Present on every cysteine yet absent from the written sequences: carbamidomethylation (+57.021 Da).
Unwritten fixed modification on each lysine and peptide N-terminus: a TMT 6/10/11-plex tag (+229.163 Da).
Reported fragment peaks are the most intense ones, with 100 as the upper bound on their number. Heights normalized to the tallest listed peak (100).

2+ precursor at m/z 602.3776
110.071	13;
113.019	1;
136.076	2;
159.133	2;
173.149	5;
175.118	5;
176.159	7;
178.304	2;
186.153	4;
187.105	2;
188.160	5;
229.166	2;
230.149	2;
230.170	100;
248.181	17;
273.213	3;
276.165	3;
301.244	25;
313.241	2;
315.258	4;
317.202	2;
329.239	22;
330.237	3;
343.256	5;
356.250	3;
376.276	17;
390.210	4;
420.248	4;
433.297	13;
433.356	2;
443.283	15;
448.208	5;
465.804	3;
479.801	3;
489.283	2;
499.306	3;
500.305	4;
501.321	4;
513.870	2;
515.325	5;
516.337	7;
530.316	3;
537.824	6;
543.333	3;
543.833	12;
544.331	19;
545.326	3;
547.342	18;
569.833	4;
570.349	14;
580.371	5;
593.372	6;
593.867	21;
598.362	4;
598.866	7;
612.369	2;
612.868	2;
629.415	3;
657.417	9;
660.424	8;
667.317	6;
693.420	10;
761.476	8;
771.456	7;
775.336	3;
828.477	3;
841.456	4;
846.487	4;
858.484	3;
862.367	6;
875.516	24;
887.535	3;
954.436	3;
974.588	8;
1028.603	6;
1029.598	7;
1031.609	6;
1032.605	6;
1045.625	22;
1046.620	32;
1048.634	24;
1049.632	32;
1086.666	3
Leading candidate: VNTLNGK [very high, 99%]
Modifications: only the fixed ones | Formula: C47[13C]8H96N12[15N]2O15 | Calculated mass: 1202.7389 Da | Error: +1.5 ppm | Intensity explained: 47% | Specificity: one end was not made by the enzyme
Peak assignments:
* 376.276 = y1+
* 433.297 = y2+
* 547.342 = y3+
* 660.424 = y4+
* 761.476 = y5+
* 875.516 = y6+
* 329.239 = b1+
* 443.283 = b2+
* 544.331 = b3+
* 657.417 = b4+
* 771.456 = b5+
* 828.477 = b6+
* 530.316 = y3-NH3+
* 858.484 = y6-NH3+
* 301.244 = a1+
* 516.337 = a3+
* 629.415 = a4+
* 593.372 = precursor-H2O++
* 593.867 = precursor-NH3++
* 230.170 = whole tag

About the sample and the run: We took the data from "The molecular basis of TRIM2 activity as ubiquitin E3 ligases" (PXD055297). Species in the dataset: Homo sapiens and Mus musculus. Sample details: method: TMT isobaric labelling, high pH reversed-phase fractionation, nanoLC-MS/MS DDA; fraction: fraction 3. Proteolysis was carried out with trypsin. Fragment ions were generated by HCD.